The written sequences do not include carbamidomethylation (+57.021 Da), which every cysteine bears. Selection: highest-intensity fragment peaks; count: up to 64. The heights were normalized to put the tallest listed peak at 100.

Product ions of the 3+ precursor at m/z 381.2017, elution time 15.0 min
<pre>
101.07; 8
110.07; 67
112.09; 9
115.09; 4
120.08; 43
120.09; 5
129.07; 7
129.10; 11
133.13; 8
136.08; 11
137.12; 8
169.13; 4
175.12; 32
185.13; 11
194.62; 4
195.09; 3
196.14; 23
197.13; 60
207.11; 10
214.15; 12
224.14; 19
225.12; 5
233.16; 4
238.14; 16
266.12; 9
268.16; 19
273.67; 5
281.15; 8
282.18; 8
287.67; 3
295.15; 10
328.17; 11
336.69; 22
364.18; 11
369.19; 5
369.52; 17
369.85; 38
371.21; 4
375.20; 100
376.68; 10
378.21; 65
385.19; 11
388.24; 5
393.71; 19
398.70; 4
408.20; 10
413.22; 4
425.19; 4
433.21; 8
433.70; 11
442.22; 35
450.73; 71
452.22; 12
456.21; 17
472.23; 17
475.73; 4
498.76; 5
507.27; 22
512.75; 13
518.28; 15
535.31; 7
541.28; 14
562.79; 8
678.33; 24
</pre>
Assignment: QLNNHFGRR
Reliability: 0.99
Modified residues: none
Chemical formula: C48H76N20O13
Theoretical neutral mass: 1140.5901 Da
Mass error: -5.9 ppm
Intensity explained: 53%
Backbone bonds with an ion: 7 of 8
Protein: E3 ubiquitin-protein ligase UBR5 (UBR5, O95071)
Organism: Homo sapiens
Precursor neutral mass: 1140.583 Da
Residues the ladder does not order: G7-R8
Peaks accounted for:
<pre>
101.07; 8 = a1
110.07; 67 = immonium H
112.09; 9 = immonium R-NH3
115.09; 4 = none
120.08; 43 = immonium F
120.09; 5 = none
129.07; 7 = none
129.10; 11 = none
133.13; 8 = none
136.08; 11 = none
137.12; 8 = none
169.13; 4 = none
175.12; 32 = y1
185.13; 11 = none
194.62; 4 = y3++
195.09; 3 = none
196.14; 23 = none
197.13; 60 = none
207.11; 10 = none
214.15; 12 = a2
224.14; 19 = b2-H2O
225.12; 5 = b2-NH3
233.16; 4 = none
238.14; 16 = none
266.12; 9 = none
268.16; 19 = y4++
273.67; 5 = none
281.15; 8 = none
282.18; 8 = none
287.67; 3 = none
295.15; 10 = b5-H2O++
328.17; 11 = y5-NH3++
336.69; 22 = y5++
364.18; 11 = none
369.19; 5 = none
369.52; 17 = none
369.85; 38 = none
371.21; 4 = y3-NH3
375.20; 100 = parent-H2O+++
376.68; 10 = none
378.21; 65 = none
385.19; 11 = y6-NH3++
388.24; 5 = y3
393.71; 19 = y6++
398.70; 4 = none
408.20; 10 = none
413.22; 4 = none
425.19; 4 = none
433.21; 8 = none
433.70; 11 = none
442.22; 35 = y7-NH3++
450.73; 71 = y7++
452.22; 12 = b4-H2O
456.21; 17 = none
472.23; 17 = none
475.73; 4 = b8-NH3++
498.76; 5 = y8-NH3++
507.27; 22 = y8++
512.75; 13 = none
518.28; 15 = y4-NH3
535.31; 7 = y4
541.28; 14 = none
562.79; 8 = none
678.33; 24 = none
</pre>

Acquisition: Sample organism: Homo sapiens. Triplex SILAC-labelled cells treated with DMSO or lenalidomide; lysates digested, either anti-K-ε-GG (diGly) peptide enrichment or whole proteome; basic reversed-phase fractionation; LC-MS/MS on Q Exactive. Conditions of this sample: extract: whole proteome; method: triplex SILAC (light/medium/heavy), basic reversed-phase fractionation, Q Exactive; silac mix: light lenalidomide 1 uM, medium lenalidomide 10 uM, heavy DMSO; fraction: 23. The proteins had been digested by trypsin. Precursor fragmentation: HCD.